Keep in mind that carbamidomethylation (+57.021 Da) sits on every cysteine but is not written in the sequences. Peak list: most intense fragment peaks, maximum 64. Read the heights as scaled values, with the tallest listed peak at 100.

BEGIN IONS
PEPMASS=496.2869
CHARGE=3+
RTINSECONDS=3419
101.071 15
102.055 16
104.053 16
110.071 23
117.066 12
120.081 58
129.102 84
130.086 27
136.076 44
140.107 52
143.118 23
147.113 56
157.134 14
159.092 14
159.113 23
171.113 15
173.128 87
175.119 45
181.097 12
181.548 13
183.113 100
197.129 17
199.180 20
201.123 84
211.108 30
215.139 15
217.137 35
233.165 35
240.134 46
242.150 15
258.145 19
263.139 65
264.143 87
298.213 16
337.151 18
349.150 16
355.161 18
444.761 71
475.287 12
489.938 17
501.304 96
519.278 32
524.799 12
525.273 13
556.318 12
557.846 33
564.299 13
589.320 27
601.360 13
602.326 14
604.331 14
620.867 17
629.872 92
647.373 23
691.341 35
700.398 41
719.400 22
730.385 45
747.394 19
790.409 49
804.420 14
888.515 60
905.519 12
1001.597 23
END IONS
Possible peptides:
1) EVGSIIGK(+56.03)KGESVK | 0.90
Modified residues: propionylation on K8; Calculated monoisotopic mass: 1485.8403 Da; Matched intensity: 38%; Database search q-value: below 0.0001; Residues whose order the peaks leave open: E1-V2, G7-K8, G10-V13
Peak assignments: a1 = 102.055; y1-H2O = 129.102; y1-NH3 = 130.086; y1 = 147.113; a2 = 201.123; b2-H2O = 211.108; a3 = 258.145; b4-H2O = 355.161; y8²⁺ = 444.761; y9²⁺ = 501.304; y5 = 519.278; y10²⁺ = 557.846; y11²⁺ = 601.360; y12-H2O²⁺ = 620.867; y12²⁺ = 629.872; y6 = 647.373; y8 = 888.515; y9 = 1001.597

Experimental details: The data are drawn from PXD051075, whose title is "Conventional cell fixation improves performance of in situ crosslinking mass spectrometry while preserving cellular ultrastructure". Species listed for the study: Escherichia coli and Homo sapiens. Recorded for this sample: strain: A549; material: cells; treatment: no fixation; dose: 1 mM labeling reagent; time: 30 min labeling; medium: Ham's F-12K with 10% FBS. Digested with trypsin. The peptide ions were fragmented by HCD; the mass spectrometer was Orbitrap Eclipse.